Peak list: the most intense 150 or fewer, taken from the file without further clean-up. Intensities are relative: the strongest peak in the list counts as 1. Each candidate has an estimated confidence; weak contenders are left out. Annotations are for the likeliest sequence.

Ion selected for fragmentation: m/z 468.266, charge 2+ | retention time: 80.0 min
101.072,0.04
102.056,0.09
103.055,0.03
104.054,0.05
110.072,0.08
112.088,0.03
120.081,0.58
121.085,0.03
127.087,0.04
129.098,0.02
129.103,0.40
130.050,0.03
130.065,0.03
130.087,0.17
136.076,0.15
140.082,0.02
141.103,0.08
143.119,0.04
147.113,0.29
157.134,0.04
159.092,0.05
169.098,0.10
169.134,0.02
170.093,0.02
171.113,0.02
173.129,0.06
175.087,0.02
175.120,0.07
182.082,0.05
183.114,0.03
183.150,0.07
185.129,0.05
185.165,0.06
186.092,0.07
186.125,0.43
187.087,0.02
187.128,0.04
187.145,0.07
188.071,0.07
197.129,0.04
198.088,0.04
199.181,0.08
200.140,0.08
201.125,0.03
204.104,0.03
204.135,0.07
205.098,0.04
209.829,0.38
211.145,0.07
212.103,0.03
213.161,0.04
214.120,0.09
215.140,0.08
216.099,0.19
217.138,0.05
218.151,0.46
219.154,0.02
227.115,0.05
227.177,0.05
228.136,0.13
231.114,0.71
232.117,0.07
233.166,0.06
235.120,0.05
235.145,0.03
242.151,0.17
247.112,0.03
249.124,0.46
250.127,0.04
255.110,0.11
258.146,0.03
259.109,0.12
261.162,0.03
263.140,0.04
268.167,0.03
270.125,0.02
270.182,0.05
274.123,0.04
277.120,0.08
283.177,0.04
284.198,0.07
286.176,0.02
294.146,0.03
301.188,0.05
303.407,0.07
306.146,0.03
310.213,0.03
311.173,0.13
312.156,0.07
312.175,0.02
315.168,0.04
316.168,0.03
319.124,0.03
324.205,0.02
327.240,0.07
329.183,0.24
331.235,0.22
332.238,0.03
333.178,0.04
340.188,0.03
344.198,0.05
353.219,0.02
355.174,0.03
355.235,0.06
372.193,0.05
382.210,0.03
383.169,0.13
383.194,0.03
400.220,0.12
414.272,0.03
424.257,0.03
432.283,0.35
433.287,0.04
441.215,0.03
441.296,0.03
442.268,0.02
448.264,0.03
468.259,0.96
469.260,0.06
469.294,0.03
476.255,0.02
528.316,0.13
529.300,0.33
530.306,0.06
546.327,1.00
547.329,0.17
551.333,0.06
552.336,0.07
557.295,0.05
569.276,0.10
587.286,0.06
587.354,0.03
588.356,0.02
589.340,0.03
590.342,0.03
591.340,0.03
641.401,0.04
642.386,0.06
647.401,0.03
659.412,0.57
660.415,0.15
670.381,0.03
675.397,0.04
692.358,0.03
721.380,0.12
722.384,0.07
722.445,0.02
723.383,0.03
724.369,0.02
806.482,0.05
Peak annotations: 147.11: y1 +K, 218.15: y2 +A, 331.24: y3 +L, 432.28: y4 +T, 546.33: y5 +N, 659.41: y6 +I, 806.48: y7 +F, 277.12: b2 +EF, 129.10: y1-H2O, 130.09: y1-NH3, 200.14: y2-H2O, 201.13: y2-NH3, 414.27: y4-H2O, 528.32: y5-H2O, 529.30: y5-NH3, 641.40: y6-H2O, 642.39: y6-NH3, 259.11: b2-H2O, 372.19: b3-H2O, 587.29: b5-H2O, 102.06: a1, 249.12: a2, 157.13: int(LA-CO), 185.13: int(LA), 187.15: int(TL-CO), 197.13: int(TL-H2O), 198.09: int(NT-H2O), 215.14: int(TL), 216.10: int(NT), 228.14: int(IN), 233.17: int(FI-CO), 261.16: int(FI), 268.17: int(TLA-H2O), 286.18: int(TLA), 311.17: int(INT-H2O), 329.18: int(INT), 400.22: int(NTLA), 442.27: int(INTL), 476.26: int(FINT), 120.08: F immonium, 121.09: F immonium iso1, 219.15: y2 iso1, 250.13: a2 iso1, 312.18: int(INT-H2O) iso1, 332.24: y3 iso1, 433.29: y4 iso1, 530.31: y5-NH3 iso1, 547.33: y5 iso1, 660.42: y6 iso1
Leading candidate: EFINTLAK
Assignment confidence: secure, 99%
Modified residues: none; Theoretical neutral mass: 934.5124 Da; Share of listed intensity explained: 51%; Backbone bonds with an ion: 7 of 7; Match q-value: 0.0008; Peptide ends: one end was not made by the enzyme

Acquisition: The sample material stems from Drosophila melanogaster. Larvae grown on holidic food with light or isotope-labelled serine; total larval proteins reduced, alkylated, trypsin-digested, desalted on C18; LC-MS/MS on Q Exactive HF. Digestion was done with trypsin. The spectra were recorded with HCD fragmentation.